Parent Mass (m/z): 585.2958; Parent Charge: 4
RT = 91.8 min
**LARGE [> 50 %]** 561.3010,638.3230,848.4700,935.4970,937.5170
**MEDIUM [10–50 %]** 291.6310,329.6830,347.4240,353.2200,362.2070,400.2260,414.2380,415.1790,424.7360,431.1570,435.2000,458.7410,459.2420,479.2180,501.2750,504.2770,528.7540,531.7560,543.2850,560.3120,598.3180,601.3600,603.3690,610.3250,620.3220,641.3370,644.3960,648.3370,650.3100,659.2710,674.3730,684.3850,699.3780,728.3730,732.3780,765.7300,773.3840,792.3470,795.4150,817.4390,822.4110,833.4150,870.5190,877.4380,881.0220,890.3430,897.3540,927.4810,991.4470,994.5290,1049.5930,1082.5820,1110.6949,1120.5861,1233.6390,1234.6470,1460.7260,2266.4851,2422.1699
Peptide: KGVEFPM(+15.99)ADLDALSPIHTPQR
P(correct): 0.99
PTMs: oxidation on M7
Intensity explained: 47%
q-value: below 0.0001
Protein: TOM1-like protein 2 (TOM1L2, Q6ZVM7)
Residues: 147-167
Taxon: Homo sapiens
Peak annotations: 561.30 (b5), 638.32 (y5), 935.50 (y8), 848.47 (y7), 991.45 (b9), 560.31 (y10++), 620.32 (y5-H2O), 1234.65 (y11), 501.28 (y4), 424.74 (y7++), 543.29 (b5-H2O), 431.16 (internal PM(+15.99)AD), 459.24 (y8-H2O++), 415.18 (internal ADLD), 400.23 (y3), 329.68 (b6++), 414.24 (b4), 674.37 (y12++), 641.34 (b6-NH3), 659.27 (internal PM(+15.99)ADLD)

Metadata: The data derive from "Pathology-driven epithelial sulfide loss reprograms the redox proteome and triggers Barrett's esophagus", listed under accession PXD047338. Sample source (organism): Homo sapiens. Conditions of this sample: material: esophageal biopsy. The peptides come from proteins digested with trypsin. Measured on timsTOF Pro 2.